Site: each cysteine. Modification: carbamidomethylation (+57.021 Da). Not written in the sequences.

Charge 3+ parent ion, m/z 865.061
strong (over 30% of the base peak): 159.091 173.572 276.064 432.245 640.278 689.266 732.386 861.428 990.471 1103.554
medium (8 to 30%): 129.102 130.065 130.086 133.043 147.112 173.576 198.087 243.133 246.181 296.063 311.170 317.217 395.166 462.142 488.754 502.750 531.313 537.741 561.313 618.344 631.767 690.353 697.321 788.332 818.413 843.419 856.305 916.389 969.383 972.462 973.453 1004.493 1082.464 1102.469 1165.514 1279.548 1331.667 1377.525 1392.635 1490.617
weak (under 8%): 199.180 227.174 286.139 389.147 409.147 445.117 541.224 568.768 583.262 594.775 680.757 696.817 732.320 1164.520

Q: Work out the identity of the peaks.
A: 147.112: y1, 246.181: y2, 317.217: y3, 432.245: y4, 531.313: y5, 618.344: y6, 732.386: y7, 861.428: y8, 990.471: y9, 1103.554: y10, 1331.667: y12, 296.063: b2, 409.147: b3, 788.332: b6, 916.389: b7, 1102.469: b8, 1377.525: b10, 689.266: b10++, 1490.617: b11, 129.102: y1-H2O, 130.086: y1-NH3, 843.419: y8-H2O, 972.462: y9-H2O, 973.453: y9-NH3, 198.087: b2-H3PO4, 311.170: b3-H3PO4, 561.313: b5-H3PO4, 690.353: b6-H3PO4, 818.413: b7-H3PO4, 1004.493: b8-H3PO4, 502.750: b8-H3PO4++, 1164.520: b9-H3PO4, 1279.548: b10-H3PO4, 640.278: b10-H3PO4++, 680.757: b10-NH3++, 1392.635: b11-H3PO4, 696.817: b11-H3PO4++, 199.180: int. LL-CO, 227.174: int. LL, 243.133: int. LE, 276.064: int. CD, 286.139: int. VDA, 389.147: int. CDL, 395.166: int. HEQ, 462.142: int. WCD, 133.043: immonium C(cam), 159.091: immonium W, 697.321: b11-H3PO4++ 13C

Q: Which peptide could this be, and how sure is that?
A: NT[Phospho]LLHEQWCDLLEENSVDAVK (confident, 99%)

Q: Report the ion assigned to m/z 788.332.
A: m/z 788.332 is b6: the first 6 residues (NTLLHE), charge 1+.

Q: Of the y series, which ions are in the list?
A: y1, y2, y3, y4, y5, y6, y7, y8, y9, y10 and y12.